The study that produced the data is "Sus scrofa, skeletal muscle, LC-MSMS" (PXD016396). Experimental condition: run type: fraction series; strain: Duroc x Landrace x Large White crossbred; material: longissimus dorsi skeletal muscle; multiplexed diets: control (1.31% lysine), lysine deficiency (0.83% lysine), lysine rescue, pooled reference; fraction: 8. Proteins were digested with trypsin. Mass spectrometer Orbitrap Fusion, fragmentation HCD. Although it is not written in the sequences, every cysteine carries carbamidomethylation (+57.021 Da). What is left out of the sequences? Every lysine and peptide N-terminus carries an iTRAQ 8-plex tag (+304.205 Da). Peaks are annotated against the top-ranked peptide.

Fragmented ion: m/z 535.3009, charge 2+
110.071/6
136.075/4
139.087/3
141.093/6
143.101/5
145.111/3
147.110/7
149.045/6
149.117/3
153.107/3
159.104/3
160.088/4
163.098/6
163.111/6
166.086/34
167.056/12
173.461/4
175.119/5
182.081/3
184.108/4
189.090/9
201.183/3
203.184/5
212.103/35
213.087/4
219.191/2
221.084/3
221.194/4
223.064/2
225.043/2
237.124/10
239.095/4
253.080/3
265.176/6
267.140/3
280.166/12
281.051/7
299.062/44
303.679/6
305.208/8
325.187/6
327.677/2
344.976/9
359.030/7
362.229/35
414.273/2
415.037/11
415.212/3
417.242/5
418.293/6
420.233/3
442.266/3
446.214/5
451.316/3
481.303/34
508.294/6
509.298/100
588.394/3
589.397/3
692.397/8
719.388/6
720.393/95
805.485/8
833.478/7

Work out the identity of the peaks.
mz,ion
166.086,y1
184.108,int PN-CO
212.103,int PN
237.124,y2
325.187,int PNL
362.229,b1
481.303,a2
509.298,b2
692.397,a4
720.393,b4
805.485,a5
833.478,b5

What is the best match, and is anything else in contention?
GFPNLAF (probable)

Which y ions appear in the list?
y1 and y2.

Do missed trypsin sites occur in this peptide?
No site was missed.